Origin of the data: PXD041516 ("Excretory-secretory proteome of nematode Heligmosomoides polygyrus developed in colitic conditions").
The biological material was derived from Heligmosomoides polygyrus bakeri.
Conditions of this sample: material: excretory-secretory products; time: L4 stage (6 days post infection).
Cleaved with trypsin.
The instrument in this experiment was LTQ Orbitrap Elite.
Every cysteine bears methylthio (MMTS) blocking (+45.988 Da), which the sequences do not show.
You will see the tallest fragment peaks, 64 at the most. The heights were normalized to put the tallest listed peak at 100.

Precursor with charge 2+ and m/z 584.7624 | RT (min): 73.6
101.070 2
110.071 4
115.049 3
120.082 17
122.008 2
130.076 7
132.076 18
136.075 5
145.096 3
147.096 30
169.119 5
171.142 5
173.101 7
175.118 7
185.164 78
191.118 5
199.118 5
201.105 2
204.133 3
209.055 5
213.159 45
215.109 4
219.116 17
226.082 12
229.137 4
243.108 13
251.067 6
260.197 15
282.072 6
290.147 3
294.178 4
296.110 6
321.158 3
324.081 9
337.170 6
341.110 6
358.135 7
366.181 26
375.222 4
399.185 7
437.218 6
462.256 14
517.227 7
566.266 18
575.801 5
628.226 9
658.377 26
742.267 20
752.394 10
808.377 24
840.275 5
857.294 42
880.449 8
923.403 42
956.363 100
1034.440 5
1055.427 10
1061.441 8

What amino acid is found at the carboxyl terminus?
That is lysine (K).

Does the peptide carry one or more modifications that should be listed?
No, there is none to report.

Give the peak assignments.
185.164 [a2], 213.159 [b2], 296.110 [y2], 628.226 [y6], 742.267 [y7], 840.275 [y8-NH3], 857.294 [y8], 956.363 [y9], 1055.427 [y10]

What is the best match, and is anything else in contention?
LVVDNGSGMCK
Confidence: 0.99

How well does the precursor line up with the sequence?
The deviation from the calculated m/z of 584.7616 is +1.4 ppm.

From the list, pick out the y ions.
y2, y6, y7, y8, y9 and y10.